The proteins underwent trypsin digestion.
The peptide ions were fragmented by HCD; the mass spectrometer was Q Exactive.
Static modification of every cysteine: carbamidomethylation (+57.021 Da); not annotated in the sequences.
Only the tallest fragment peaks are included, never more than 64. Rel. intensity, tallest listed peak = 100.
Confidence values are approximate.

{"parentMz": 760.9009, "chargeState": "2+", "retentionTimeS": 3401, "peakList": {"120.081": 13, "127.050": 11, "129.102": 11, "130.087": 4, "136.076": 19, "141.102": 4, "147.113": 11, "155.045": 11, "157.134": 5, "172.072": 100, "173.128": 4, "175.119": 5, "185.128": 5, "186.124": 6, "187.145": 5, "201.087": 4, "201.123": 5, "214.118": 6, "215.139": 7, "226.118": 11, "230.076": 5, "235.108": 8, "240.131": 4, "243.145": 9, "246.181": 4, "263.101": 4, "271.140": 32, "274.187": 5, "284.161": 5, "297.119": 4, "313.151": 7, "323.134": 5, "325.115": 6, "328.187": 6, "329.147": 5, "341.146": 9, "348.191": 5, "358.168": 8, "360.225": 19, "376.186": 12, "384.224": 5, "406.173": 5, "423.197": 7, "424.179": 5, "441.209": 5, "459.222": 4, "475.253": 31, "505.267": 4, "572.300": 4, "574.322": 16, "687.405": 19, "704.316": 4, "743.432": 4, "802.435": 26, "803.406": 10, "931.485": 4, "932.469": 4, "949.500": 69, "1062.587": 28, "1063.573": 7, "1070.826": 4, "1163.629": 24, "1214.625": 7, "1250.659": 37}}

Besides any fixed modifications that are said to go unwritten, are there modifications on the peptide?
No modifications to list.

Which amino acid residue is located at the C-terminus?
The residue is lysine (K).

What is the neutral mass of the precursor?
1519.787 Da, found by subtracting 1.00728 from the m/z and multiplying the difference by 2.

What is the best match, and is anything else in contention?
1) GNVSTIFDLVDNVK (very strong)

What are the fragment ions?
b2 = 172.072, y8 = 949.500, y11 = 1250.659, b3 = 271.140, y4 = 475.253, y9 = 1062.587, y7 = 802.435, y10 = 1163.629, y3 = 360.225, y6 = 687.405, y5 = 574.322, imm. F = 120.081, int IFD = 376.186, b2-NH3 = 155.045, y1-H2O = 129.102, y1 = 147.113, a3 = 243.145, b4-NH3 = 341.146, int FD-CO = 235.108, b4 = 358.168, int TI = 215.139, int NV = 214.118, int DLV = 328.187, int NV-CO = 186.124, int VDN = 329.147, int TI-CO = 187.145, b5-H2O = 441.209, int DN = 230.076, y8-NH3 = 932.469, y2 = 246.181, y8-H2O = 931.485, int FD = 263.101, b6 = 572.300, b5 = 459.222, y1-NH3 = 130.087

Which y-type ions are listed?
y1, y2, y3, y4, y5, y6, y7, y8, y9, y10 and y11.

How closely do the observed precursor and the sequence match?
Theoretical m/z = 760.9014, thus error = -0.6 ppm.

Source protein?
Pyridine nucleotide-disulfide oxidoreductase (ANACAC_01731, B0MDT8, Anaerostipes caccae), residues 499 to 512.